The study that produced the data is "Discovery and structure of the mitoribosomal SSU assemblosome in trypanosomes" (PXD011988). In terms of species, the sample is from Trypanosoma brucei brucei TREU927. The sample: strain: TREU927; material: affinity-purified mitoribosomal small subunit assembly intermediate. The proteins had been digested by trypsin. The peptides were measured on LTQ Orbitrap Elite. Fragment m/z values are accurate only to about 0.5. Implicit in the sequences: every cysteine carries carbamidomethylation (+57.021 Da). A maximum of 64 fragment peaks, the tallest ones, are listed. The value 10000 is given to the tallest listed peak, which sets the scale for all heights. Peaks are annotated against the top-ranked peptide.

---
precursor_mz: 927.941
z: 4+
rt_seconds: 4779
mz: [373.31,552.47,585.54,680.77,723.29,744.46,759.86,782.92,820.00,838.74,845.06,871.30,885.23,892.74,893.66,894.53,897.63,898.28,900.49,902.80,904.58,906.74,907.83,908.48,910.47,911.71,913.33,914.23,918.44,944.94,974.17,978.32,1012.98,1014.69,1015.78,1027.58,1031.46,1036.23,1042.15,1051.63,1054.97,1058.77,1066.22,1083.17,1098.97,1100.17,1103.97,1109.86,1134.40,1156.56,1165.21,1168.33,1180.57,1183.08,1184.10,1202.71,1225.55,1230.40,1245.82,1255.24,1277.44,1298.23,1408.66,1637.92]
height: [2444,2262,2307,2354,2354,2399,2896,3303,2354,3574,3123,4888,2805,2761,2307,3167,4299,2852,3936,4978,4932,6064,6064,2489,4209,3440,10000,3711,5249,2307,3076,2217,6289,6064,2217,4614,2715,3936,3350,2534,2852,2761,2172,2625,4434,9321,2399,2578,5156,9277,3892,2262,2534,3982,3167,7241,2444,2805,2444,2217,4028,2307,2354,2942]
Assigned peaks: b10-18 or y19(2+) (1031.46), y3 (373.31), b22-18(2+) or y20-17(2+) (1066.22)
Candidates:
  ALDGYTAEEVAAVAAESGSLQDEDEDPVVFASVTPR | tentative, 60%
Precursor neutral mass: 3707.735 Da